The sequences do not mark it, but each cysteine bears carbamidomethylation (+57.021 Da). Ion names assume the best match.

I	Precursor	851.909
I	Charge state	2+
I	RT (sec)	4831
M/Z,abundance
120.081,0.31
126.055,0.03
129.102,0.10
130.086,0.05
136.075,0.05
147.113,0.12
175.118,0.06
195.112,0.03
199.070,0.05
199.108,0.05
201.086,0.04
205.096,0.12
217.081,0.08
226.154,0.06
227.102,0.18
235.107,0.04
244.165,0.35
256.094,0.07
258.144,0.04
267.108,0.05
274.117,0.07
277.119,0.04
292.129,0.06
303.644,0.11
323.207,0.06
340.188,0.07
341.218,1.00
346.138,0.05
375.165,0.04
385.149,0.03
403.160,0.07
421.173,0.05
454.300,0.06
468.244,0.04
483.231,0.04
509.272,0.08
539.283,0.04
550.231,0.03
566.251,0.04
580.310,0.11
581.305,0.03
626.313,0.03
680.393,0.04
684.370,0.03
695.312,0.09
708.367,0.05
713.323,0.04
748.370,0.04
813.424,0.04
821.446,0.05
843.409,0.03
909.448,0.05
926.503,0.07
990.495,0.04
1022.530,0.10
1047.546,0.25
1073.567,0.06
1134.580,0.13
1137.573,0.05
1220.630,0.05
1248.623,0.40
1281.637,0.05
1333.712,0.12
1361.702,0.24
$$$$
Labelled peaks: 147.11 = y1, 509.27 = y4, 580.31 = y5, 708.37 = y6, 821.45 = y7, 1047.55 = y9, 1134.58 = y10, 1281.64 = y11, 205.10 = b2, 292.13 = b3, 421.17 = b4, 129.10 = y1-H2O, 130.09 = y1-NH3, 258.14 = y2-NH3, 274.12 = b3-H2O, 403.16 = b4-H2O, 550.23 = b5-H2O, 340.19 = internal PEL, 468.24 = internal PELQ, 539.28 = internal PELQA, 626.31 = internal PELQAS, 120.08 = Imm-F
Putative peptide: FGSEFSPELQASFQK with an M+1 precursor - 90%
Molecular formula: C78H112N18O25
Matched intensity: 32%
Precursor neutral mass: 1701.803 Da (M+1 peak)
Order taken from the database: F1-G2, P7-E8, S12-Q14
Further peaks fit a co-eluting peptide: YYRPDLTIPEIPPK (2+), giving 244.17 = y2, 341.22 = y3, 454.30 = y4, 680.39 = y6, 695.31 = b5, 909.45 = b7, 1022.53 = b8, 1248.62 = b10, 1361.70 = b11

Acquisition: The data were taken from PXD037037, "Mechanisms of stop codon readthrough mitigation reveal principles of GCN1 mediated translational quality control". The study's record names Caenorhabditis elegans and Homo sapiens. Peptides were produced with trypsin as the protease. Spectra were recorded on Q Exactive HF using HCD fragmentation.